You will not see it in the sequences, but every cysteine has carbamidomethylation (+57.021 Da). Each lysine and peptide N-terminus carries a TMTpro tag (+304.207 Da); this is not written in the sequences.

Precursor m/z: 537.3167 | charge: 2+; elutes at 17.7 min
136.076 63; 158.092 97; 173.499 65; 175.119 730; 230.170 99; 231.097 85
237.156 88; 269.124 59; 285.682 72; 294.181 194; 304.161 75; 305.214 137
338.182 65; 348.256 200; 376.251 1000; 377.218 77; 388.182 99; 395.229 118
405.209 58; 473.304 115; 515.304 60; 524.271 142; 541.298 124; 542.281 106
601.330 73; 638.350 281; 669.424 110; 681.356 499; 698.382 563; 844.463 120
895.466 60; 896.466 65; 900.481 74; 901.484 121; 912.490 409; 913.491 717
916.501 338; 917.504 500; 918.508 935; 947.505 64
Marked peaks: 175.119 = y(1), 304.161 = y(2), 405.209 = y(3), 601.330 = y(5), 698.382 = y(6), 376.251 = b(1), 473.304 = b(2), 669.424 = b(4), 158.092 = y(1)-NH3, 388.182 = y(3)-NH3, 681.356 = y(6)-NH3, 348.256 = a(1), 231.097 = internal TE, 294.181 = internal PPV, 395.229 = internal PPVT, 524.271 = internal PPVTE, 305.214 = cleaved tag
Ranked matches: {"APPVTER": "99%"}
Chemical formula: C41[13C]7H81N11[15N]2O14
Calculated mass: 1072.6201 Da
Mass error: -1.2 ppm
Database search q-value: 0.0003
Observed mass: 1072.619 Da
Order taken from the database: P3-V4

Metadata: Material from Rattus norvegicus was analysed. Sample details: material: whole brain. The protein sample was treated with trypsin for digestion. Precursors were fragmented using HCD; instrument: Orbitrap Fusion.